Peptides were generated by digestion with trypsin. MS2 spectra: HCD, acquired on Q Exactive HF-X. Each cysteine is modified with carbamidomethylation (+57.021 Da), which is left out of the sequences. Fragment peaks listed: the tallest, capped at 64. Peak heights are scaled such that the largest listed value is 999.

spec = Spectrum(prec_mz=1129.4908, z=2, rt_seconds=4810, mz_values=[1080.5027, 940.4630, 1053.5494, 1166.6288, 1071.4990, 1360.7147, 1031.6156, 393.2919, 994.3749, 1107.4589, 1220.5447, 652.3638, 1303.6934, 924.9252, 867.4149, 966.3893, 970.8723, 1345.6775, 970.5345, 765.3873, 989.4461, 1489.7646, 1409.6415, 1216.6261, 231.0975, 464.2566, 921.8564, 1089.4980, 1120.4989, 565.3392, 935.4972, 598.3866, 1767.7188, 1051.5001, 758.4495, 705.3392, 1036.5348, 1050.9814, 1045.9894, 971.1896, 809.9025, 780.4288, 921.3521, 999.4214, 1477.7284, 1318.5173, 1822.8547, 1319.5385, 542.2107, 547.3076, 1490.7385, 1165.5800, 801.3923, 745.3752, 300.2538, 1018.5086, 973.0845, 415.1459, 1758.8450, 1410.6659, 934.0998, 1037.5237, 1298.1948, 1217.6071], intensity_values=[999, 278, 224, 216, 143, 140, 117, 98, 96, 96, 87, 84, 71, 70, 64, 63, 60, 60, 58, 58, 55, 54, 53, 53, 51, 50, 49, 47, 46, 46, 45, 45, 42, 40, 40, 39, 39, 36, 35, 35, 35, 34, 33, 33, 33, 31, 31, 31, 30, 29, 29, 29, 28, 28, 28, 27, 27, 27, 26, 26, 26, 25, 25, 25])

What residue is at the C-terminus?
Arginine, R.

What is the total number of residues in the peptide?
19 amino acid residues.

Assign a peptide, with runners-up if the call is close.
S(+79.97)IEDDEEGHLICQSGDVLR(+6.02), 99%

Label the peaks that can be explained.
y3+ 393.29, y5+ 565.34, y6+ 652.36, y7+ 780.43, y8+ 940.46, y9+ 1053.55, y10+ 1166.63, y11+ 1303.69, y12+ 1360.71, y13+ 1489.76, y13++ 745.38, y14++ 809.90, y15++ 867.41, y16++ 924.93, y17++ 989.45, y18++ 1045.99, b11+ 1318.52, y14-NH3++ 801.39, b5-H3PO4+ 542.21, b9-H3PO4+ 994.37, b10-H3PO4+ 1107.46, b11-H3PO4+ 1220.54, b16-H3PO4+ 1767.72, parent-H3PO4++ 1080.50, parent-H2O++ 1120.50

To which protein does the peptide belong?
Dual specificity protein kinase CLK4 (CLK4, Q9HAZ1), residues 138 to 156.